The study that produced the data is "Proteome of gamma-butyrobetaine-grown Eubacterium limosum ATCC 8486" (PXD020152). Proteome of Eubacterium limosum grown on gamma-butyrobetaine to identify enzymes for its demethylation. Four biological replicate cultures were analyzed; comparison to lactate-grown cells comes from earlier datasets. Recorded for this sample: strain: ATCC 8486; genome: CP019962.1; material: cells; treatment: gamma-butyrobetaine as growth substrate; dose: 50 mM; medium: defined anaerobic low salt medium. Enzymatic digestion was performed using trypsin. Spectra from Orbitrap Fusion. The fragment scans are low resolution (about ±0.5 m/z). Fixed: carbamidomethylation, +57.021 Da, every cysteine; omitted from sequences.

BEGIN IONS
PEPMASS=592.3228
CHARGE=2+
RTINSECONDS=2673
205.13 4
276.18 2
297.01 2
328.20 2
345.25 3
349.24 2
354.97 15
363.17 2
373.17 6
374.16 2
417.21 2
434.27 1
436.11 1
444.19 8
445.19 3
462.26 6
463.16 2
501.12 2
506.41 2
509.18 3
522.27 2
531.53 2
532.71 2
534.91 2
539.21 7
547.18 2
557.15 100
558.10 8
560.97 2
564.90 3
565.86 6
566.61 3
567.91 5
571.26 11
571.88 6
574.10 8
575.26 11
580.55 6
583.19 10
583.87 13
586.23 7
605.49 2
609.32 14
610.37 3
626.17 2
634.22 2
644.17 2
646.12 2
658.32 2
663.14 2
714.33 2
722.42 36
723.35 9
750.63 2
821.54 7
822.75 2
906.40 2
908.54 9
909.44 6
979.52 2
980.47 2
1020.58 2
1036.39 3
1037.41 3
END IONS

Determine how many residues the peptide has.
Residue count: 11.

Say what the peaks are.
m/z 522.27: y4
m/z 609.32: y5 +S
m/z 722.42: y6 +I
m/z 821.54: y7 +V
m/z 908.54: y8 +S
m/z 205.13: b2 +FG
m/z 276.18: b3 +A
m/z 462.26: b5 +SV
m/z 575.26: b6 +I
m/z 1037.41: b10
m/z 345.25: b4-H2O
m/z 444.19: b5-H2O
m/z 906.40: b9-H2O
m/z 583.19: parent-H2O++
m/z 445.19: b5-H2O isotope
m/z 463.16: b5 isotope
m/z 610.37: y5 isotope
m/z 723.35: y6 isotope
m/z 909.44: y8 isotope

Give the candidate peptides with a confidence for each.
1. FGASVISDFIK (prob. 0.99)

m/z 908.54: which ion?
That peak, m/z 908.54, is y8: the last 8 residues (SVISDFIK), charge 1+.

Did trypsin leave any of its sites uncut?
It has none.